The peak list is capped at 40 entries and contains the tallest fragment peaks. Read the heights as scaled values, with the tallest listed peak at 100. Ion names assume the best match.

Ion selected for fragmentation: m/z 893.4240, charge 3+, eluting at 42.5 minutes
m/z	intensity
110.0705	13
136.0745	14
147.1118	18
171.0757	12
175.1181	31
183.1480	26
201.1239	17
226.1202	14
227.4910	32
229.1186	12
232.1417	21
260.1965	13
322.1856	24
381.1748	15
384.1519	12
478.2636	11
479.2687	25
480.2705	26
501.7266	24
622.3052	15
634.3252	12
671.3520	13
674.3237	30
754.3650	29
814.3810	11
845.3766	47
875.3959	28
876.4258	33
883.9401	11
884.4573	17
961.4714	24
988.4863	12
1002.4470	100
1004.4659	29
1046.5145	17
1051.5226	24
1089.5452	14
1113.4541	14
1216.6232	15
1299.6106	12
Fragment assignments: 1002.4470 [y9], 175.1181 [y1], 1004.4659 [y20^2], 501.7266 [y9^2], 1051.5226 [b10], 232.1417 [y2], 381.1748 [internal-EPPG], 671.3520 [b6], 814.3810 [y16^2]
Proposed peptide: LLDSLEPPGEPGPSSSIPENDTVDGR
Confidence: low, 60%

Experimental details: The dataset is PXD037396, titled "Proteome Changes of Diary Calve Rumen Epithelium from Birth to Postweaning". Origin (species): Bos taurus. Protease: trypsin. Instrument: Q Exactive HF, HCD.